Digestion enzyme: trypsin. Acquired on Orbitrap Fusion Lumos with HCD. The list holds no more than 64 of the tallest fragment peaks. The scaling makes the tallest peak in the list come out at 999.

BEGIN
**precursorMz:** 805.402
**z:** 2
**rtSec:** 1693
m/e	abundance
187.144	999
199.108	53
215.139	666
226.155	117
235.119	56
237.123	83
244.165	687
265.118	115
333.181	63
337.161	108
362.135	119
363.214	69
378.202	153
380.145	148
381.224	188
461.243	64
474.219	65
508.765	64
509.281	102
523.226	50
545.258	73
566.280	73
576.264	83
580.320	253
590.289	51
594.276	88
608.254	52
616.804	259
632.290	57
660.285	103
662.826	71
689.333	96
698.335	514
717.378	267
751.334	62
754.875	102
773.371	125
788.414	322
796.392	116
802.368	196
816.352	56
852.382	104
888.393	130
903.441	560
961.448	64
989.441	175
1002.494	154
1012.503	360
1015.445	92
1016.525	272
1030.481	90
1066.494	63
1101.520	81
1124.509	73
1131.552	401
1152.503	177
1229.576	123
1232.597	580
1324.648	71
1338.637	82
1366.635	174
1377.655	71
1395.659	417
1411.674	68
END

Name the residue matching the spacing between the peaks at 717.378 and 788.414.
The spacing comes out at 71.036. That corresponds to alanine (A), residue mass 71.037.

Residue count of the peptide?
A total of 14 residues.

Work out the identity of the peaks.
244.165: y2
381.224: y3
509.281: y4
580.320: y5
717.378: y6
788.414: y7
903.441: y8
1016.525: y9
508.765: y9++
1131.552: y10
566.280: y10++
1232.597: y11
616.804: y11++
1395.659: y12
698.335: y12++
754.875: y13++
215.139: b2
378.202: b3
594.276: b5
1030.481: b9
1101.520: b10
1229.576: b11
1366.635: b12
226.155: y2-H2O
363.214: y3-H2O
1377.655: y12-H2O
689.333: y12-H2O++
461.243: b4-H2O
576.264: b5-H2O
187.144: a2
1002.494: a9
1338.637: a12
796.392: precursor-H2O++
235.119: internal-HP
237.123: internal-YT-CO
265.118: internal-YT
337.161: internal-HAQ
362.135: internal-YTD-H2O
380.145: internal-YTD
474.219: internal-HAQH

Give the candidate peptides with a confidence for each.
TLYTDIDAHAQHPK (almost certain, 99%)

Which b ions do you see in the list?
b2, b3, b5, b9, b10, b11 and b12.